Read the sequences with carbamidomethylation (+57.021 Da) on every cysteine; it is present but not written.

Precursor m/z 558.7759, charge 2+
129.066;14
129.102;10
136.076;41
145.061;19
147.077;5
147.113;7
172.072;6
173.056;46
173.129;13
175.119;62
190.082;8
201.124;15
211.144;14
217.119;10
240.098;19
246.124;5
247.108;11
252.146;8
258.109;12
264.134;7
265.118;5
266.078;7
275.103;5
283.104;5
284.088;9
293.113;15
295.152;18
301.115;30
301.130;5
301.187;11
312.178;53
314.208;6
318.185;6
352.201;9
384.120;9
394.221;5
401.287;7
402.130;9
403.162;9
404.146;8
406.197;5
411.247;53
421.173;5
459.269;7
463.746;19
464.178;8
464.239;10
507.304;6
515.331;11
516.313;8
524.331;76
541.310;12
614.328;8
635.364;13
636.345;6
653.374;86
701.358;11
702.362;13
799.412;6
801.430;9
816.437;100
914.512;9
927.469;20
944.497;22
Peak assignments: y1 +R 175.12; y2 +H 312.18; y3 +V 411.25; y4 +L 524.33; y5 +E 653.37; y6 +Y 816.44; y7 +Q 944.50; b1 +[+43.0058]-E 173.06; b2 +Q 301.12; b3 +Y 464.18; y2-NH3 295.15; y3-NH3 394.22; y4-NH3 507.30; y5-H2O 635.36; y5-NH3 636.35; y5-H2O 2+ 318.19; y6-NH3 799.41; y7-NH3 927.47; y7-H2O 2+ 463.75; y7-NH3 2+ 464.24; b2-H2O 283.10; b2-NH3 284.09; a1 145.06; internal YE-CO 265.12; internal YE-H2O 275.10; internal YE 293.11; internal QYE-H2O 403.16; internal YEL 406.20; internal QYE 421.17; Imm-Y 136.08
Possible peptides:
* [+43.0058]-EQYELVHR: confident
Elemental formula: C48H73N15O16 | Precursor error: +1.1 ppm | Bond coverage: 7 of 7 | From protein: Tyrosine-protein phosphatase non-receptor type 12 (PTPN12, Q05209) | Taxon: Homo sapiens | Order taken from the database: none

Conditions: Taxonomy: Homo sapiens. Recorded for this sample: clinical group: histologically normal; time: adult; material: monocytes; extract: basic reversed-phase peptide fractionation; method: basic reversed-phase fractionation, LTQ Orbitrap Elite; fraction: 14. The digest was prepared with trypsin. How were the ions fragmented? By HCD.